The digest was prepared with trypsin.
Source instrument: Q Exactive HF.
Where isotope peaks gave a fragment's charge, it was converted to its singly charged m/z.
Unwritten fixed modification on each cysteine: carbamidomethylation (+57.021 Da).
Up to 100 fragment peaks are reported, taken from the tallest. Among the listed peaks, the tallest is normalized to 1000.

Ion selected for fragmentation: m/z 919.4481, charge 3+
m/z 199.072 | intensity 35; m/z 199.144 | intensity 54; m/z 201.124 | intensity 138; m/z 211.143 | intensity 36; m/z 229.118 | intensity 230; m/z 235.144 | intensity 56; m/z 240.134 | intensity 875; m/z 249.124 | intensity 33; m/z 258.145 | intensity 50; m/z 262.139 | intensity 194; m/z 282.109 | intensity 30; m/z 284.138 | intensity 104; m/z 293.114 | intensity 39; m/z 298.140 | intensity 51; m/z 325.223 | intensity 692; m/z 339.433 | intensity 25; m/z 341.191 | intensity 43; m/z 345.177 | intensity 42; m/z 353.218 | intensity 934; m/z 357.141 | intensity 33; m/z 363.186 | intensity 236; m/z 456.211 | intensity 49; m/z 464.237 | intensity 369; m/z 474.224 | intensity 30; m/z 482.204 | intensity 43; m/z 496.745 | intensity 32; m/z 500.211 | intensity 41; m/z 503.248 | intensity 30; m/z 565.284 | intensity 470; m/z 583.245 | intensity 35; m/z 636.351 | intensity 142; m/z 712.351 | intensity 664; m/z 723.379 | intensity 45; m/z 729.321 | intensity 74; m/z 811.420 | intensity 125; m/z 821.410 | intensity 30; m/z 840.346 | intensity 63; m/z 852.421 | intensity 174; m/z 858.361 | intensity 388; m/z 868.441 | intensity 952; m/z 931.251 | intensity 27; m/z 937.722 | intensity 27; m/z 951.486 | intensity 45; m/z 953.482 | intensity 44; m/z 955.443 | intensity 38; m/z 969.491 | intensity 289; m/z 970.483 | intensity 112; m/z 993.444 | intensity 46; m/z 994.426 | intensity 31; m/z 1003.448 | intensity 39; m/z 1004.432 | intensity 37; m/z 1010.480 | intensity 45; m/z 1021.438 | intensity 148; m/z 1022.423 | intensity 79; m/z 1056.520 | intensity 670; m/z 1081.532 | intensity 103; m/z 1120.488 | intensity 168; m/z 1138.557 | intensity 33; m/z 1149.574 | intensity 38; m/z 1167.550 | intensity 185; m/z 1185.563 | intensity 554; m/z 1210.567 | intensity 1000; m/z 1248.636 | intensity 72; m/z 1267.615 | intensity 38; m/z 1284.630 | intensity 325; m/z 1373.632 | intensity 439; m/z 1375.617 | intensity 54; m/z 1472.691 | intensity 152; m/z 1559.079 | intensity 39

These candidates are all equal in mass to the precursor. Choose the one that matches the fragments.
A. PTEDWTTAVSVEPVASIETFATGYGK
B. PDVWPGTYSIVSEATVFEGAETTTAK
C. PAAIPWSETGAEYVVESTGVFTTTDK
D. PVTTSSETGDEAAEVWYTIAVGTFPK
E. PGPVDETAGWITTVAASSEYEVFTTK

Final answer: C, PAAIPWSETGAEYVVESTGVFTTTDK.

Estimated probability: 99%
Interpreted peaks: y2+ at 262.139 | y3+ at 363.186 | y4+ at 464.237 | y5+ at 565.284 | y6+ at 712.351 | y7+ at 811.420 | y8+ at 868.441 | y9+ at 969.491 | y10+ at 1056.520 | y11+ at 1185.563 | y12+ at 1284.630 | b3+ at 240.134 | b4+ at 353.218 | b6+ at 636.351 | b7+ at 723.379 | b8+ at 852.421 | b9+ at 953.482 | b10+ at 1010.480 | b11+ at 1081.532 | b12+ at 1210.567 | b13+ at 1373.632 | b14+ at 1472.691 | y3-H2O+ at 345.177 | y9-H2O+ at 951.486 | y11-H2O+ at 1167.550 | y12-NH3+ at 1267.615 | a4+ at 325.223 | int. VV at 199.144 | int. VE-CO at 201.124 | int. IP at 211.143 | int. VE at 229.118 | int. FT at 249.124 | int. TGV at 258.145 | int. PW at 284.138 | int. EY at 293.114 | int. PWSE at 500.211